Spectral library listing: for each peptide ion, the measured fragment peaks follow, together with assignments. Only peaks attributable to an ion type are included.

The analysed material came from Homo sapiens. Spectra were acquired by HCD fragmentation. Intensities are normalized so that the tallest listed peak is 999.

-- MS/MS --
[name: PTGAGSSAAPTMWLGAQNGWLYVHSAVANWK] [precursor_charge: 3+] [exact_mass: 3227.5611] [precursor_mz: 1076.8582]
m/z,relative abundance,Ion
159.091,213,immonium W
199.107,152,b2
256.128,141,b3
299.170,113,a4
327.165,359,b4
333.191,161,y2
384.186,139,b5
447.233,162,y3
453.208,165,b6-H2O
456.736,127,y8^2
471.218,221,b6
518.270,320,y4
540.239,141,b7-H2O
558.250,136,b7
587.801,113,y10^2
611.276,247,b8-H2O
629.287,343,b8
682.312,489,b9-H2O
700.323,999,b9
775.406,251,y7
912.464,356,y8
950.971,269,y17^2
1007.515,144,y18^2
1029.465,205,b12
1070.859,289,parent-H2O^3
1071.193,691,parent-H2O^3 13C
1100.553,127,y19^2
1174.596,254,y10
1265.133,854,y22^2
1287.678,158,y11
1300.651,316,y23^2
1328.625,115,b14
1336.168,137,y24^2
1379.682,167,y25^2
Confidence: 0.99

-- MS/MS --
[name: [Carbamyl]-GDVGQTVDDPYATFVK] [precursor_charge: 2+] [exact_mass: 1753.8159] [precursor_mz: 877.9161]
m/z,relative abundance,Ion
120.081,101,immonium F
129.102,174,y1-H2O
130.086,111,y1-NH3
147.113,177,y1
186.087,137,internal GQ
216.061,340,b2
246.182,150,y2
261.124,97,internal PY
285.157,124,internal VGQ
287.135,677,a3
315.130,658,b3
332.161,123,internal PYA
372.151,300,b4
393.250,274,y3
419.230,112,internal ATFV
433.208,111,internal PYAT
494.297,353,y4
565.334,281,y5
580.281,112,internal PYATF
583.245,214,b6-H2O
619.312,109,y11-H2O^2
825.451,999,y7
1055.504,451,y9
1154.573,239,y10
1255.619,309,y11
Confidence: 0.99

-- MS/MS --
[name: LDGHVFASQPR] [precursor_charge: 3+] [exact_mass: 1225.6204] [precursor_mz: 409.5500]
m/z,relative abundance,Ion
110.071,315,immonium H
120.081,145,immonium F
167.092,52,internal GH-CO
175.119,178,y1
195.087,244,internal GH
201.124,48,a2
209.139,81,internal HV-CO
229.118,36,b2
237.134,61,internal HV
255.144,191,y2-NH3
272.171,314,y2
294.156,119,internal GHV
310.114,680,internal DGH
395.204,70,a4
400.230,66,y3
423.197,86,b4
471.251,74,y8^2
487.261,311,y4
522.266,54,b5
557.270,59,y10^2
558.299,388,y5
687.358,40,y6-H2O
688.341,48,y6-NH3
705.366,999,y6
804.434,496,y7
Confidence: 0.90

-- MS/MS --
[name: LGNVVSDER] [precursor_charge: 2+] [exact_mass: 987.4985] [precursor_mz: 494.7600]
m/z,relative abundance,Ion
143.119,180,a2
171.114,169,b2
172.074,31,internal GN
175.120,130,y1
186.125,175,internal NV-CO
214.120,45,internal NV
271.142,38,internal GNV
285.158,441,b3
304.164,591,y2
356.232,213,a4
384.224,79,b4
419.192,36,y3
506.226,440,y4
605.293,999,y5
704.364,272,y6
818.407,186,y7
858.400,163,y8-NH3
875.431,400,y8
Confidence: 0.99

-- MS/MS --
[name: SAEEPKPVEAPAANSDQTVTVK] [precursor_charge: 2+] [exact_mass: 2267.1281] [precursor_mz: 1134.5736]
m/z,relative abundance,Ion
129.102,274,y1-H2O
131.082,45,a2
147.113,84,y1
159.077,57,b2
226.155,999,internal PK
246.181,74,y2
259.093,59,internal EE
288.119,132,b3
326.171,74,internal PVE
347.229,140,y3
354.177,42,internal PAAN
355.198,37,internal EPK
397.208,96,internal PVEA
417.161,67,b4
422.276,71,internal PKPV
446.298,61,y4
547.346,43,y5
551.319,64,internal PKPVE
556.237,46,internal PAANSD
622.356,123,internal PKPVEA
675.406,83,y6
813.922,40,y16^2
877.466,41,y8
926.491,66,y18^2
967.473,73,b9
991.505,53,y9
1038.512,111,b10
1062.547,38,y10
1206.601,39,b12
1230.633,303,y12
1277.639,50,b13
1301.669,111,y13
1391.689,37,b14
1430.716,84,y14
1626.835,301,y16
Confidence: 0.99